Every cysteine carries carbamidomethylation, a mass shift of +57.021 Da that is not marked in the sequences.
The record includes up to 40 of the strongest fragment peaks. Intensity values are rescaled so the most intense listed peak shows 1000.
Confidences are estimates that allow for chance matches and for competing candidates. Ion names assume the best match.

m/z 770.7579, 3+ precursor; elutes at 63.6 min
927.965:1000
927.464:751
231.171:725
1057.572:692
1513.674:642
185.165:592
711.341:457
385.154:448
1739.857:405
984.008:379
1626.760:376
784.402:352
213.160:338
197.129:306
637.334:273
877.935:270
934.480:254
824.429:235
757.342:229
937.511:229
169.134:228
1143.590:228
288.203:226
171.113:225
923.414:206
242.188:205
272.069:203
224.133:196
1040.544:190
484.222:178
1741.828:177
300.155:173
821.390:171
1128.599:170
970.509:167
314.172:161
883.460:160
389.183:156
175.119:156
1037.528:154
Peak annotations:
mz,ion
231.17,y2 +VL
213.16,b2 +VL
1143.59,b10
927.46,b17^2
984.01,b18^2 +I
1040.54,b19^2 +L
185.17,a2
927.97,b17^2 iso1
Top hit: VLKPVFSCPDPIRGGDDILVL
Probability correct: 90%
Next best: none in contention
PTMs: only the fixed ones | Calculated mass: 2309.2453 Da | Intensity explained: 33% | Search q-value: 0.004 | Observed mass: 2309.252 Da | Cleavage: one end was not made by the enzyme | Stretches of unproven order: V1-L2, K3-D10, P11-D17, V20-L21

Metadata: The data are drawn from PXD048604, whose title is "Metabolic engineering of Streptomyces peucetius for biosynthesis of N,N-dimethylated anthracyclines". The sample under study is from Streptomyces peucetius subsp. caesius. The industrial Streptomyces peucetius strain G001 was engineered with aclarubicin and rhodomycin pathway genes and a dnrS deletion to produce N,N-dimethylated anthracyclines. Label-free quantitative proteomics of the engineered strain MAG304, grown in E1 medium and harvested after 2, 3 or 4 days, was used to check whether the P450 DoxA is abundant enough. Proteolysis: trypsin. Spectra were acquired by HCD fragmentation; the instrument was Q Exactive HF.